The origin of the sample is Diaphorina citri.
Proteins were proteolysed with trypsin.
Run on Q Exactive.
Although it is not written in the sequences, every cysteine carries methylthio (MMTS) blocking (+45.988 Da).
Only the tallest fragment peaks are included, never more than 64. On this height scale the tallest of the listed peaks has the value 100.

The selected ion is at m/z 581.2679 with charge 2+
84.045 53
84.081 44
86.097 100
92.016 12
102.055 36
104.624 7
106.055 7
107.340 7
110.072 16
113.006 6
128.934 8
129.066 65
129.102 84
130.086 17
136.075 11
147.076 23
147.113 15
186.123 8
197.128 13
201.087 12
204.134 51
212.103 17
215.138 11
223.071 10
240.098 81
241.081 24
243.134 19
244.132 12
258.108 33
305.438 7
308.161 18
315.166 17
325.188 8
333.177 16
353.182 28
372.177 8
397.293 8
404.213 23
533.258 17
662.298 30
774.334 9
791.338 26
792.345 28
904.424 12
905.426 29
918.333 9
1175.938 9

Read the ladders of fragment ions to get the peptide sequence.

The 2+ precursor at m/z 581.2679 corresponds to a neutral mass of 1160.521 Da.

y ions, from the C-terminus, starting at water plus a proton (19.018):
y1 147.113: +128.095 = K
y2 204.134: +57.021 = G
y3 333.177: +129.043 = E
y4 404.213: +71.036 = A
y5 533.258: +129.045 = E
y6 662.298: +129.040 = E
y7 791.338: +129.040 = E
y8 904.424: +113.086 = L/I
From the last y ion to the whole peptide (MH+): 257.10 = a gap that could be A + W, or E + Q

What the steps support is [257.10 Da]LEEEAEGK; they leave the rest open. L stands for leucine or isoleucine, which have the same mass.

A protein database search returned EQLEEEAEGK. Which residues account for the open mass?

257.10 = EQ (calculated 257.101)
Calculated mass 1160.520 Da; observed 1160.521 Da.

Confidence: firm, 99%
Peak labels:
| m/z | ion |
|---|---|
| 147.113 | y1+ +K |
| 204.134 | y2+ +G |
| 333.177 | y3+ +E |
| 404.213 | y4+ +A |
| 533.258 | y5+ +E |
| 662.298 | y6+ +E |
| 791.338 | y7+ +E |
| 904.424 | y8+ +L |
| 258.108 | b2+ +EQ |
| 129.102 | y1-H2O+ |
| 130.086 | y1-NH3+ |
| 186.123 | y2-H2O+ |
| 315.166 | y3-H2O+ |
| 240.098 | b2-H2O+ |
| 241.081 | b2-NH3+ |
| 353.182 | b3-H2O+ |
| 102.055 | a1+ |
| 201.087 | int EA |
| 215.138 | int LE-CO |
| 243.134 | int LE |
| 372.177 | int LEE |
| 84.045 | immonium E-H2O |
| 84.081 | immonium K-NH3 |
| 86.097 | immonium L/I |